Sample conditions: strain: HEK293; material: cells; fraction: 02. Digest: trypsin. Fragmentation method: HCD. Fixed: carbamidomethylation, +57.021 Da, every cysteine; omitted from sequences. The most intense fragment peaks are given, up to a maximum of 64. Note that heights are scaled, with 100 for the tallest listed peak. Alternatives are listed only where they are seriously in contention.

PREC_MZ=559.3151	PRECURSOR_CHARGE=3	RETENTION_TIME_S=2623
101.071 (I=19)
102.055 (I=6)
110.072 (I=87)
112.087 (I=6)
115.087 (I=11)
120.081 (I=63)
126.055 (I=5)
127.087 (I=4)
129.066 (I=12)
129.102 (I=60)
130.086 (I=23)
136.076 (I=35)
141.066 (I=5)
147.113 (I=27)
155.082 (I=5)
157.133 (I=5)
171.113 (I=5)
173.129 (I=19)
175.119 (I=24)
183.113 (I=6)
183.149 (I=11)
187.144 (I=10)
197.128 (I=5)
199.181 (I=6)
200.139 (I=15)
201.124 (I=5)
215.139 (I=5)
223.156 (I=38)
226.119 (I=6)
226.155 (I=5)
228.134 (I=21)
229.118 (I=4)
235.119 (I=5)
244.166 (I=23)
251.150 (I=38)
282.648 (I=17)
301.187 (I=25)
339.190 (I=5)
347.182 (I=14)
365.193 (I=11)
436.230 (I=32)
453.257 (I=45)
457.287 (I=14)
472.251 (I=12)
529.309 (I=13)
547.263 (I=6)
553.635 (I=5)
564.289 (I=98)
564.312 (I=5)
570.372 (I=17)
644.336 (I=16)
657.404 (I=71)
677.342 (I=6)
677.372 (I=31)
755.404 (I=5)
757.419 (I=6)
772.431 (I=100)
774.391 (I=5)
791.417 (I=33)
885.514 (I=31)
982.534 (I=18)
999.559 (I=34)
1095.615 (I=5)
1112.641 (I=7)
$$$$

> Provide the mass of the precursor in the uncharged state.
In daltons, 1674.923, from (m/z − 1.00728) × 3.

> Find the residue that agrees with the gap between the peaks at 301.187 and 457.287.
A gap of 156.100 fits arginine (R), residue mass 156.101.

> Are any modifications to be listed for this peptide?
No modification to report.

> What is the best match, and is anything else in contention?
HINAQLNLDSLRPGK (0.98)

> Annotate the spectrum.
ion	m/z
y7	772.431
b5	564.289
imm(H)	110.072
y6	657.404
y1-H2O	129.102
b2	251.150
a2	223.156
y9	999.559
b7	791.417
b4	436.230
y8	885.514
b6	677.372
y1	147.113
y3	301.187
y1-NH3	130.086
int. IN	228.134
int. SL-CO	173.129
imm(Q)	101.071
y9-NH3	982.534
b5++	282.648
y5	570.372
int. IN-CO	200.139
y4	457.287
b3-H2O	347.182
int. DSLR	472.251
b3	365.193
y10	1112.641
imm(R-NH3)	112.087
b5-NH3	547.263
int. SL-H2O	183.113
parent-NH3+++	553.635
int. SL	201.124
int. PG	155.082
b6++	339.190
y10-NH3	1095.615
b7-NH3	774.391
y7-NH3	755.404
int. LD	229.118
int. PG-CO	127.087

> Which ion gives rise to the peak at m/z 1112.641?
Peak at m/z 1112.641, assigned y10: the last 10 residues (LNLDSLRPGK), charge 1+.

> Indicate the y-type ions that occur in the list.
y1, y3, y4, y5, y6, y7, y8, y9 and y10.